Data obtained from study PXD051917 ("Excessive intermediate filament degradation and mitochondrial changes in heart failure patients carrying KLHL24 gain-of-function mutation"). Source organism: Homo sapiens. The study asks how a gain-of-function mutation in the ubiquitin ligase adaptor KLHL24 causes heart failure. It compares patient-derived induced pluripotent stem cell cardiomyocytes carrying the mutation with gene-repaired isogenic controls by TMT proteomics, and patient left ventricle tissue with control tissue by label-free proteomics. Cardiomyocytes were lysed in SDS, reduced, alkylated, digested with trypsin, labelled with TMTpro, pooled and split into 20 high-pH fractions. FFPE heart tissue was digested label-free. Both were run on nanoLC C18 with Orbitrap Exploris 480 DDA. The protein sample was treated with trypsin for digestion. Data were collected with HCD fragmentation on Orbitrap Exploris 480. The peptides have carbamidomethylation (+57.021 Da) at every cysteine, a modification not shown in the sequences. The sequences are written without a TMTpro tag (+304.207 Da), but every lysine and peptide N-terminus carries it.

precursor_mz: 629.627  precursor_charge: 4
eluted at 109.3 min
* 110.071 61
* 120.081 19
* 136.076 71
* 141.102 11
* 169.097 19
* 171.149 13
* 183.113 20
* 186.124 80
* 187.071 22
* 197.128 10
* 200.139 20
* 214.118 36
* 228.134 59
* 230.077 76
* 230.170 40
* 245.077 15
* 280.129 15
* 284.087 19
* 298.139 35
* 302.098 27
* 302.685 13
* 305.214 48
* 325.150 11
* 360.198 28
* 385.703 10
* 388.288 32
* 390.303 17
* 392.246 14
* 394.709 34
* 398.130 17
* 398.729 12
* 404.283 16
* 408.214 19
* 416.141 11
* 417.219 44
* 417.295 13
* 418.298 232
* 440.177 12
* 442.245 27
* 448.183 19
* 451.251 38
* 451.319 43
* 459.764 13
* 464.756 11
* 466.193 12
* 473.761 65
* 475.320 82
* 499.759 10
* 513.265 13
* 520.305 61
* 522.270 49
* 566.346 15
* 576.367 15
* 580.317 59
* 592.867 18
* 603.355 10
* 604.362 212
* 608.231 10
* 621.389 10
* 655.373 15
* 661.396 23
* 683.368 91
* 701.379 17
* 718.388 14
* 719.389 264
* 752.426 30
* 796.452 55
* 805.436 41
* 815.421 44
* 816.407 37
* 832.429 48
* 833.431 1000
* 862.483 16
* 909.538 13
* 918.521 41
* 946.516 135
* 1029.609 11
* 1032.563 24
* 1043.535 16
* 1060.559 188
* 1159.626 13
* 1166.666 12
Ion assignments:
451.32: y(1)
566.35: y(2)
752.43: y(3)
592.87: y(4)²⁺
661.40: y(5)²⁺
392.25: b(1)
520.31: b(2)
683.37: b(3)
796.45: b(4)
909.54: b(5)
655.37: a(3)
110.07: immonium H
136.08: immonium Y
305.21: whole tag
Top candidate: SQYLLTAIHKWDK
ID confidence: 90%
Modifications: only the fixed ones
Calculated monoisotopic mass: 2514.4780 Da
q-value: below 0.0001
Protein: Secreted frizzled-related protein 1 (SFRP1, Q8N474)
Measured neutral mass: 2514.479 Da